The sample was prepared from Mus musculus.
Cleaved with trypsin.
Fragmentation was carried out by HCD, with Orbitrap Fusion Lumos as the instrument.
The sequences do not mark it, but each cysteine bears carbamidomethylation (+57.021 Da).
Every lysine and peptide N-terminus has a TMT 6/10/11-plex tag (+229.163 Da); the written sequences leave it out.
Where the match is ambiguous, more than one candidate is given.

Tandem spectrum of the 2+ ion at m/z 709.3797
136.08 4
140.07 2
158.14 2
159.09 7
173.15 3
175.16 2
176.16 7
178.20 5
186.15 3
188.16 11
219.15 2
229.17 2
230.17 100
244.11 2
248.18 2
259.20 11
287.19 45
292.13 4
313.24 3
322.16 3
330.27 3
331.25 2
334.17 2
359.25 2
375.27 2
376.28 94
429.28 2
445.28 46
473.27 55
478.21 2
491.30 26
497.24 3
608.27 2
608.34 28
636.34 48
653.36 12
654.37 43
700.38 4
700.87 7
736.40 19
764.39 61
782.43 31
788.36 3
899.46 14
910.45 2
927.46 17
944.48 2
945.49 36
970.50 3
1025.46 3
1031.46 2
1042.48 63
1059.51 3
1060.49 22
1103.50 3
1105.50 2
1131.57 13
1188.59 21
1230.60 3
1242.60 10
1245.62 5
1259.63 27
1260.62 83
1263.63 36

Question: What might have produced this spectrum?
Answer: GWYQYDK, near certain, 99%

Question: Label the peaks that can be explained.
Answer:
376.28 → y1
491.30 → y2
654.37 → y3
782.43 → y4
945.49 → y5
1131.57 → y6
287.19 → b1
473.27 → b2
636.34 → b3
764.39 → b4
927.46 → b5
1042.48 → b6
359.25 → y1-NH3
1025.46 → b6-NH3
259.20 → a1
445.28 → a2
608.34 → a3
736.40 → a4
899.46 → a5
700.38 → precursor-H2O^2
700.87 → precursor-NH3^2
292.13 → int. YQ
478.21 → int. WYQ
136.08 → immonium Y
159.09 → immonium W
230.17 → whole tag